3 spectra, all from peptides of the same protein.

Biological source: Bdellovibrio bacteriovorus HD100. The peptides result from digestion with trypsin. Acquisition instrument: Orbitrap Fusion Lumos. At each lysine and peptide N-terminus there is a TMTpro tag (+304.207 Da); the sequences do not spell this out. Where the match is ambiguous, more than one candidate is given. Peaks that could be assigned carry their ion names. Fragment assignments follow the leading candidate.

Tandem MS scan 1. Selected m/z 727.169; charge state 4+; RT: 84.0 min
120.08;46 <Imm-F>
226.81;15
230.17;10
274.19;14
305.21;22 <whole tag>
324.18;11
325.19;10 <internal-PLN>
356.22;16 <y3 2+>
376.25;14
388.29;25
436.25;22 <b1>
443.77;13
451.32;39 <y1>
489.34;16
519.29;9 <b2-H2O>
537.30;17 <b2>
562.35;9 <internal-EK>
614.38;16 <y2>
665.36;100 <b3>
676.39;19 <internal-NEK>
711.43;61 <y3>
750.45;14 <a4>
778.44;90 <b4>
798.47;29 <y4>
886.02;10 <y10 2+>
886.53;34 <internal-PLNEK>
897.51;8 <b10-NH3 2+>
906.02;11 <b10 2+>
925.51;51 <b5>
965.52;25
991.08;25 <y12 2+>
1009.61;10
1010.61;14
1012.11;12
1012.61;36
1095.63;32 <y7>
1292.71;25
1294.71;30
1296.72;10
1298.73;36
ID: MTQLFPLNEKPSLSPYK (prob. 99%)

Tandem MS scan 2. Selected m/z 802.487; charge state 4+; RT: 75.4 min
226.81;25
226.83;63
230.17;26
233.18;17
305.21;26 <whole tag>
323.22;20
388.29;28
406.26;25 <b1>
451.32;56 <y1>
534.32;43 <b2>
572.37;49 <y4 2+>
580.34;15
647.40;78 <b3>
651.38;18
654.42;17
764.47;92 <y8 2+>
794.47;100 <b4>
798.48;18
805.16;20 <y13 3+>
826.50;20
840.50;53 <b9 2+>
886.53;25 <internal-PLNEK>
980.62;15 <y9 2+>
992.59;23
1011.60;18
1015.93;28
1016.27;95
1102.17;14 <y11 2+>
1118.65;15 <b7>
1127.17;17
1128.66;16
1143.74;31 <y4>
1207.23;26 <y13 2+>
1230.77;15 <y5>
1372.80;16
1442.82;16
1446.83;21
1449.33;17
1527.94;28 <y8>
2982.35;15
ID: TQLFPLNEKPSLSPYKK (prob. 99%)

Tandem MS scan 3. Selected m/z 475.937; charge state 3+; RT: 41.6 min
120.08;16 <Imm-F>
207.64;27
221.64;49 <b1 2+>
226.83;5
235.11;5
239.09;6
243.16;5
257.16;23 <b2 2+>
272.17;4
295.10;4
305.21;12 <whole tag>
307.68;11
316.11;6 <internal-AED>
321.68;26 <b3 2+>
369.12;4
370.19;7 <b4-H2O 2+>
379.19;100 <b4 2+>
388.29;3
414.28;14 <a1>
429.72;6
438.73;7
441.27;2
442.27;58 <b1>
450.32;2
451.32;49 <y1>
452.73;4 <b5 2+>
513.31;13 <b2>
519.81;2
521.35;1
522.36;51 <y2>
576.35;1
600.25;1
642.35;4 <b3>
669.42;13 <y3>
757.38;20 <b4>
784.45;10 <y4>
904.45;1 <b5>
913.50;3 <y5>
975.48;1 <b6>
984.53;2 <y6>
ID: HAEDFAK (prob. 99%)

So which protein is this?
Uncharacterized protein (Bd2386, Q6MKK2).

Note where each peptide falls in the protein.
MTQLFPLNEKPSLSPYK (1-17), TQLFPLNEKPSLSPYKK (2-18), HAEDFAK (268-274).

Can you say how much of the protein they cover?
25 of 430 residues covered (6%).